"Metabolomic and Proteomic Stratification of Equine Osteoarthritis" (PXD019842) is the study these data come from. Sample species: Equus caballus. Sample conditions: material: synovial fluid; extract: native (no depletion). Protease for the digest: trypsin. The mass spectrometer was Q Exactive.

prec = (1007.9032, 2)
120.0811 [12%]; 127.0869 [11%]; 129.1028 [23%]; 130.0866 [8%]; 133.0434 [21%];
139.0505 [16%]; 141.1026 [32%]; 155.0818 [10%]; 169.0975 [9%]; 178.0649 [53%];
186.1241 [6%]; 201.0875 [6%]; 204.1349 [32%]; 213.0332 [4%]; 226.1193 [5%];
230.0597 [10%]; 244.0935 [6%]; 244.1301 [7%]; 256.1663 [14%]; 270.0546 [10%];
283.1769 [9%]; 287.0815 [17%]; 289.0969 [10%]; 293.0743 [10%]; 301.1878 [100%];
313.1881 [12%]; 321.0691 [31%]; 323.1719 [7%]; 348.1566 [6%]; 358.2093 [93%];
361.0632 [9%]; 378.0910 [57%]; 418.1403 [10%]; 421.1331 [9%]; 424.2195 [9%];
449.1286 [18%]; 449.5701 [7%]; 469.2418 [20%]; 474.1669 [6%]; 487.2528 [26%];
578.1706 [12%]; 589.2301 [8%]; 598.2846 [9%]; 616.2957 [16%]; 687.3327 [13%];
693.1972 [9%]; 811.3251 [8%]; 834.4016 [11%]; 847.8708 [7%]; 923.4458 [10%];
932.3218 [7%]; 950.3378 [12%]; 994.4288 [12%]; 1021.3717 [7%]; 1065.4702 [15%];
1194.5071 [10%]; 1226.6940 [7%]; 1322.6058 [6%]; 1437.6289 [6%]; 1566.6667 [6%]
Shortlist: unknown